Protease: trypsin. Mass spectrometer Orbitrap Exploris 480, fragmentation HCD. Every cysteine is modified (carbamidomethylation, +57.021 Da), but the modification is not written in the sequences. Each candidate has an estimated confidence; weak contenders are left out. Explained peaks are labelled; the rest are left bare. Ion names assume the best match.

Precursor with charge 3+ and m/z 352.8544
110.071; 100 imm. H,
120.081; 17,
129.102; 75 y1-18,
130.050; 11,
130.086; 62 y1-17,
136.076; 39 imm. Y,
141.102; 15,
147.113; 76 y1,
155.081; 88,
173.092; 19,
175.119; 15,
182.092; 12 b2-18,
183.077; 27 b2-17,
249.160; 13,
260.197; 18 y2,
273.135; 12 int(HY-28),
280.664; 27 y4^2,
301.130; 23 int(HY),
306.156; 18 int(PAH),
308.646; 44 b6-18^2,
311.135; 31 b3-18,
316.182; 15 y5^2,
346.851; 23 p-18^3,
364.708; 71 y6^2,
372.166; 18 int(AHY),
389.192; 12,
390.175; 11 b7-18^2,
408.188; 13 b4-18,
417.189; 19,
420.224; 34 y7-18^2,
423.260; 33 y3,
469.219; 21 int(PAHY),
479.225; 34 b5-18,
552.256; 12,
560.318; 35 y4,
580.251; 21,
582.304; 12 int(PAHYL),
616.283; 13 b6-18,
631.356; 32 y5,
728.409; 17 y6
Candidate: QAEPAHYLK (prob. 99%)
Calculated mass: 1055.5400 Da; Precursor error: +1.3 ppm; Observed mass: 1055.541 Da; Specificity: one end was not made by the enzyme; Order not shown by the fragments: Q1-E3